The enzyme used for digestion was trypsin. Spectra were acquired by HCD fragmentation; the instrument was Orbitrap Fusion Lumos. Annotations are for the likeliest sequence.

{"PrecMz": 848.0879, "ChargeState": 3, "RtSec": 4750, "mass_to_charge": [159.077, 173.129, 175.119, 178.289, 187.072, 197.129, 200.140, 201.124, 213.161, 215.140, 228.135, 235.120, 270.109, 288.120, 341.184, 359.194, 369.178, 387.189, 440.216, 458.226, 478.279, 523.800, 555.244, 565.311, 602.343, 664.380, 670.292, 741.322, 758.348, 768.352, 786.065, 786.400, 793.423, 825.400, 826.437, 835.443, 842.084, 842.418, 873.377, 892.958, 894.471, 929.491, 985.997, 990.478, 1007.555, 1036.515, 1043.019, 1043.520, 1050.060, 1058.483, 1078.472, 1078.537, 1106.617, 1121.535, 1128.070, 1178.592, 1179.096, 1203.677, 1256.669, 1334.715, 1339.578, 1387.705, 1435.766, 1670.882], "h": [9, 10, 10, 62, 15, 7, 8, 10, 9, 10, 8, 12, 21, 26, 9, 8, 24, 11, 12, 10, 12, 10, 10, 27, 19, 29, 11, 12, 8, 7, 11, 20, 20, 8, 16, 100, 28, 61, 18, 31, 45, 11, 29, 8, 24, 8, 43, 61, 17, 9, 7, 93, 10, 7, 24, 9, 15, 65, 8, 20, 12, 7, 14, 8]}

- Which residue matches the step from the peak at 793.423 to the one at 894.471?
  Delta = 101.048; match: threonine (T) (residue mass 101.048).

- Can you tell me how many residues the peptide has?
  Number of residues: 23.

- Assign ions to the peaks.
  175.12 → y1 +R
478.28 → y4 +GFV
565.31 → y5 +S
664.38 → y6 +V
793.42 → y7 +E
894.47 → y8 +T
1007.56 → y9 +I
1106.62 → y10 +V
1203.68 → y11 +P
602.34 → y11^2
1334.72 → y12 +M
1435.77 → y13 +T
835.44 → y15^2 +PH
892.96 → y16^2 +D
986.00 → y17^2 +W
1043.02 → y18^2 +N
1078.54 → y19^2 +A
1128.07 → y20^2 +V
1178.59 → y21^2 +T
786.07 → y21^3
187.07 → b2 +GE
288.12 → b3 +T
387.19 → b4 +V
458.23 → b5 +A
758.35 → b7 +NW
873.38 → b8 +D
1339.58 → b12
670.29 → b12^2
768.35 → b14^2 +PV
826.44 → y15-H2O^2
270.11 → b3-H2O
369.18 → b4-H2O
440.22 → b5-H2O
555.24 → b6-NH3
741.32 → b7-NH3
159.08 → a2
359.19 → a4
842.08 → prec-H2O^3
842.42 → prec-NH3^3
173.13 → int(TV-CO)
197.13 → int(PV)
201.12 → int(TV)
213.16 → int(VI)
215.14 → int(IT)
235.12 → int(PH)
786.40 → y21^3 isotope
1043.52 → y18^2 isotope
1179.10 → y21^2 isotope

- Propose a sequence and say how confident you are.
  GETVANWDPHTMPVITEVSGFVR
Estimated confidence: 0.99